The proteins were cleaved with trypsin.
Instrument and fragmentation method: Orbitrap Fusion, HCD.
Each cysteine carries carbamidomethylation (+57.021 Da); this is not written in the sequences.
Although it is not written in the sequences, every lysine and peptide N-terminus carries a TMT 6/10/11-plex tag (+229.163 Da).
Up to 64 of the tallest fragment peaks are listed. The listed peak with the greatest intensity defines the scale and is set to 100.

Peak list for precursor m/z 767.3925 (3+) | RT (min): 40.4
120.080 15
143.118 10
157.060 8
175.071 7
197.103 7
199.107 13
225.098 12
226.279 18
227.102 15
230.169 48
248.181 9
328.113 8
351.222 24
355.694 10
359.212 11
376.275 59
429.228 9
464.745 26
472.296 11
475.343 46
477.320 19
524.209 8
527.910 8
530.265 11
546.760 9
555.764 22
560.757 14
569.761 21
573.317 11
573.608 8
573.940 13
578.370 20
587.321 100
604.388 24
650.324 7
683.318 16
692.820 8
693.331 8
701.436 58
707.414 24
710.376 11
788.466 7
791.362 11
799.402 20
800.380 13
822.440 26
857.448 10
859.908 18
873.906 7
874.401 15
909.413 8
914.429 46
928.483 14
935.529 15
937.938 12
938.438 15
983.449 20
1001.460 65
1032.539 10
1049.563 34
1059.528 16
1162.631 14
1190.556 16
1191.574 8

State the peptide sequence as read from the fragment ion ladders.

Precursor m/z 767.3925 at 3+ works out to 2299.156 Da neutral mass.

With water plus a proton (19.018) as the starting point, the y ladder from the C-terminus reads:
y1 376.275: +357.257 = K(+229.16)
y2 477.320: +101.045 = T
y3 578.370: +101.050 = T
y4 707.414: +129.044 = E
y5 822.440: +115.026 = D
y6 935.529: +113.089 = L/I
y7 1049.563: +114.034 = N
Step from the final y ion to the whole peptide (MH+): 1250.60 = a gap (residues unknown)

The b series is read from the N-terminus and starts from a proton (1.007):
b1 359.212: +358.205 = E with the terminal +229.16
b2 472.296: +113.084 = L/I
b3 587.321: +115.025 = D
b5 799.402: +212.081 = a gap that may be D + P (this step gives no order)
b6 914.429: +115.027 = D
b7 1001.460: +87.031 = S

Given the precursor mass, the b ion at 1001.460 and the y ion at 1049.563 break bonds that are 250.15 apart: a gap that may be H + L/I (this step gives no order)

These singly charged ions give only part of the sequence: ELD[gap 212.081]DS[gap 250.15]NLDETTK. I and L are not distinguished.

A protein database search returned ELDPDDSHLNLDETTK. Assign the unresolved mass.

PD accounts for the 212.081 gap (calc. 212.080).
HL accounts for the 250.15 gap (calc. 250.143).
The peptide's calculated mass is 2299.159 Da.

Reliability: 0.99
Peaks accounted for:
- internal SH-CO, 197.103
- internal SH, 225.098
- cleaved tag, 230.169
- internal DPD, 328.113
- b1, 359.212
- y1, 376.275
- b2, 472.296
- y2, 477.320
- b8-H2O++, 560.757
- b8++, 569.761
- y8-NH3++, 573.317
- y3, 578.370
- b3, 587.321
- b10++, 683.318
- y4, 707.414
- b5, 799.402
- y12-NH3++, 800.380
- y5, 822.440
- b6, 914.429
- y6, 935.529
- b7-H2O, 983.449
- b7, 1001.460
- y7-NH3, 1032.539
- y7, 1049.563